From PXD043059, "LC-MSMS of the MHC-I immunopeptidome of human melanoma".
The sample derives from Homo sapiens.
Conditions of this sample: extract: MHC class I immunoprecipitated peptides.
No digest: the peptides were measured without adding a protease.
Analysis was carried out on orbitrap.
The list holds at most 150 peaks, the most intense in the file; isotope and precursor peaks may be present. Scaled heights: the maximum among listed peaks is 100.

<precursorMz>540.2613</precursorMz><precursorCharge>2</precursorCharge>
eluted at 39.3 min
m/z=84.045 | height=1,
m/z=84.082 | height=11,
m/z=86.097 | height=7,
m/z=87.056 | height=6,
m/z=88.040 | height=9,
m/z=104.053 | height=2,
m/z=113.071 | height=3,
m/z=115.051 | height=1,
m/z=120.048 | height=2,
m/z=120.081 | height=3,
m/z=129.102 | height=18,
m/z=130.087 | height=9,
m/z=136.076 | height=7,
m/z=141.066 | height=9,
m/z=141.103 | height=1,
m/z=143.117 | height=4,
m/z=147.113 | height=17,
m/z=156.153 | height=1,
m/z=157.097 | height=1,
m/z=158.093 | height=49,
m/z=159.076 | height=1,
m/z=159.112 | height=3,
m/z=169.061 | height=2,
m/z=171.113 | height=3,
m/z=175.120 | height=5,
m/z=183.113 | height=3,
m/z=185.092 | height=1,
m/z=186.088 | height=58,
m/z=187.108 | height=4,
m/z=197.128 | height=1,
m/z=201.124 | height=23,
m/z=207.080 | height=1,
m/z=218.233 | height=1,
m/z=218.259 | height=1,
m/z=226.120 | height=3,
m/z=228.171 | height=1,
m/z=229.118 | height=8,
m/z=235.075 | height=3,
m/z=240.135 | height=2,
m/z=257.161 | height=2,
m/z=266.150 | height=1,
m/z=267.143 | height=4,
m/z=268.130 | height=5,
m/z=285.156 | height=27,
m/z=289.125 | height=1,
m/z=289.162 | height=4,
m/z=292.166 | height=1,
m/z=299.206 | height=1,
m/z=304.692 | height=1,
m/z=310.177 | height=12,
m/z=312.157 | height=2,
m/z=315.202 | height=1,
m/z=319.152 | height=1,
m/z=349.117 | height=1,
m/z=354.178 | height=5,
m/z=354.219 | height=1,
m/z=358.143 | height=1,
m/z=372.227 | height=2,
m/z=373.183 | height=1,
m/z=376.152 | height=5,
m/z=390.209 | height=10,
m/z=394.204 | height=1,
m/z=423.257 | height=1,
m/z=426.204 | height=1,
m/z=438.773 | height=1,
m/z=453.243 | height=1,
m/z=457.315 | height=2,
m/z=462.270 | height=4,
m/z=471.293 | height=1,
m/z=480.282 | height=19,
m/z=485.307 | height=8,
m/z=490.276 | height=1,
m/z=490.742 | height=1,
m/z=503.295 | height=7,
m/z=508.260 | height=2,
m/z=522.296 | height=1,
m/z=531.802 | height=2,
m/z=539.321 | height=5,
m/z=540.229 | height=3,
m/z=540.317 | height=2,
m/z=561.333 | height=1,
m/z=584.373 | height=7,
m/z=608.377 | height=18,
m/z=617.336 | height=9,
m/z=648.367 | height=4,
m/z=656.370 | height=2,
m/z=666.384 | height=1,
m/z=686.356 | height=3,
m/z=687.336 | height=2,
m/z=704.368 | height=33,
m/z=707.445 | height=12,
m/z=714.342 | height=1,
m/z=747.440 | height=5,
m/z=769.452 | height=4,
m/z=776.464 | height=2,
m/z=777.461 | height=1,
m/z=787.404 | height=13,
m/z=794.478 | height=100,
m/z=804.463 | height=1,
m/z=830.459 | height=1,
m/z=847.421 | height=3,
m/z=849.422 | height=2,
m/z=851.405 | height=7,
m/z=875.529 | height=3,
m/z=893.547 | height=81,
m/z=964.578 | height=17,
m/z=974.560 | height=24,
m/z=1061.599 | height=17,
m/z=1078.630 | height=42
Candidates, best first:
1) DLM(+15.99)SNITNR (0.99)
Source protein: ATP-dependent translocase ABCB1 (ABCB1, P08183)
Location: 87-95
Order not fixed by the main ion series: D1-L2
Ions assigned:
immonium L/I: 86.10
immonium N: 87.06
a1: 88.04
immonium M: 104.05
y1-NH3: 158.09
y1: 175.12
a2: 201.12
b2: 229.12
y2: 289.16
b3-CH4SO: 312.16
internal-M(+15.99)SN: 349.12
b3-H2O: 358.14
y3-NH3: 373.18
b3: 376.15
y3: 390.21
y7-CH4SO^2: 394.20
y7^2: 426.20
y4: 503.30
precursor-CH4SO^2: 508.26
y5: 617.34
y6-H2O: 686.36
y6-NH3: 687.34
y6: 704.37
y7-CH4SO: 787.40
y7: 851.41
Apparently also in the isolation window: NAVSVKGIYK/2 at m/z 539.82, with y1 147.11, b2 186.09, b3 285.16, y2 310.18, y3 423.26, y4 480.28, y5 608.38, b7 656.37, y6 707.45, b8 769.45, y7 794.48, y8 893.55, y9 964.58